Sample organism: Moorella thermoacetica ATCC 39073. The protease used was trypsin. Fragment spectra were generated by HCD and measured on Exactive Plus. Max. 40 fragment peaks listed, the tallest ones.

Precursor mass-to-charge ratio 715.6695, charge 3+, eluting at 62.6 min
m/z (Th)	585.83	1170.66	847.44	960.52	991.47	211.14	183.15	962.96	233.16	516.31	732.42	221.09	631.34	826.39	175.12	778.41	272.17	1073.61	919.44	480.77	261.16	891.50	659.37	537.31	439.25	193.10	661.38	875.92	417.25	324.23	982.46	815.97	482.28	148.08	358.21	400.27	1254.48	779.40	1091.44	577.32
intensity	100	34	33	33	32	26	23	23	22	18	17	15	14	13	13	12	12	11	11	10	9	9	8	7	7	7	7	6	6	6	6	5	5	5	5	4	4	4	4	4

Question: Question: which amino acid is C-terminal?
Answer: R = arginine.

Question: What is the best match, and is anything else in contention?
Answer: {"YGSSVNMRDEDLFDVIER": "almost certain, 99%"}

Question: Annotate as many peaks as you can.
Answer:
  175.12 y1 +R
  417.25 y3 +IE
  516.31 y4 +V
  631.34 y5 +D
  778.41 y6 +F
  891.50 y7 +L
  826.39 y13^2+
  875.92 y14^2+ +V
  919.44 y15^2+ +S
  962.96 y16^2+ +S
  991.47 y17^2+ +G
  221.09 b2 +YG
  982.46 y17-H2O^2+
  193.10 a2

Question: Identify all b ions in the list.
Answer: b2.